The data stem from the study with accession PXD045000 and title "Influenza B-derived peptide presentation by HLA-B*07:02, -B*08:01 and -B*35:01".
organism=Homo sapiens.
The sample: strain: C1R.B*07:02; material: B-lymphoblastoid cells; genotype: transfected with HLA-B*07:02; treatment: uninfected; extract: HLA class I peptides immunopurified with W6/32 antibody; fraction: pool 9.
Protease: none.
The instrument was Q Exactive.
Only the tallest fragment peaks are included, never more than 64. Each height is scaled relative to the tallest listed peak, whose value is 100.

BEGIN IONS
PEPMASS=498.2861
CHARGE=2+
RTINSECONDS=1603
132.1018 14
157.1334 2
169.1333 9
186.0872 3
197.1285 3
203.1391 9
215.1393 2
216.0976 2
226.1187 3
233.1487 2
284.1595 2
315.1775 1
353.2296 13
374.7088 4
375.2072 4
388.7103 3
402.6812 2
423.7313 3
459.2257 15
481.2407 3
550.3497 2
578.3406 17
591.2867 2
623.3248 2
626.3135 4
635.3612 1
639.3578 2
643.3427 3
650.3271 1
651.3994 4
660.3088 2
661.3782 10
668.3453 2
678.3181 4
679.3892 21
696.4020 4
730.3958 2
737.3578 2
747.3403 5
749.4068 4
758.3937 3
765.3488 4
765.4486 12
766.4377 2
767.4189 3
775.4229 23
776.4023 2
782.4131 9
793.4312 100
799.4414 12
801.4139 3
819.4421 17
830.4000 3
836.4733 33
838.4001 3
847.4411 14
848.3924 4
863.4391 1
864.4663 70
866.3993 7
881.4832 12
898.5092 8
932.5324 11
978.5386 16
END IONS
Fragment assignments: 132.10 = y1+ +L | 203.14 = y2+ +A | 643.34 = y6+ | 799.44 = y7+ +R | 898.51 = y8+ +V | 197.13 = b2+ +PV | 353.23 = b3+ +R | 578.34 = b5+ +PQ | 679.39 = b6+ +T | 793.43 = b7+ +N | 864.47 = b8+ +A | 626.31 = y6-NH3+ | 782.41 = y7-NH3+ | 881.48 = y8-NH3+ | 661.38 = b6-H2O+ | 775.42 = b7-H2O+ | 776.40 = b7-NH3+ | 388.71 = b7-NH3++ | 847.44 = b8-NH3+ | 423.73 = b8-H2O++ | 169.13 = a2+ | 550.35 = a5+ | 836.47 = a8+ | 186.09 = int. NA | 216.10 = int. TN | 226.12 = int. PQ
Putative peptide: PVRPQTNAL
Estimated confidence: 99%
Alternative assignments: -
Chemical formula: C43H74N14O13 | Theoretical neutral mass: 994.5560 Da | Intensity explained: 72% | Cleavages seen: 7 of 8 | Organism: Homo sapiens | Observed mass: 994.558 Da | Order not shown by the fragments: P4-Q5